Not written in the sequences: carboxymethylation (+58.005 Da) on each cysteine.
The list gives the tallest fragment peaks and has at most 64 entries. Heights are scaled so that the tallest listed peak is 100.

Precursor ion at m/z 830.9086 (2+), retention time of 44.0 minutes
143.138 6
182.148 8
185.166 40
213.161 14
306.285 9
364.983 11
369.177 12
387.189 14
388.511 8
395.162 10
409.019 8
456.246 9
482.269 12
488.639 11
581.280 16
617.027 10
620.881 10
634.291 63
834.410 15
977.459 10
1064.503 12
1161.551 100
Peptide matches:
- VIEGTPSE(me)SLPAACSK (confidence 40%)
- something else (confidence 60%)
Observed mass: 1659.803 Da
Peak labels:
185.166 → a2
213.161 → b2
395.162 → y3
482.269 → b5-H2O
581.280 → y11^2+
634.291 → y6
834.410 → y8
977.459 → y9
1064.503 → y10
1161.551 → y11

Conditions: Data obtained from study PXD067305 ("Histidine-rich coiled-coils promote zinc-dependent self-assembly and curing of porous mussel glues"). Source species: Mytilus edulis. The enzyme used for digestion was trypsin. Instrument | Orbitrap Fusion.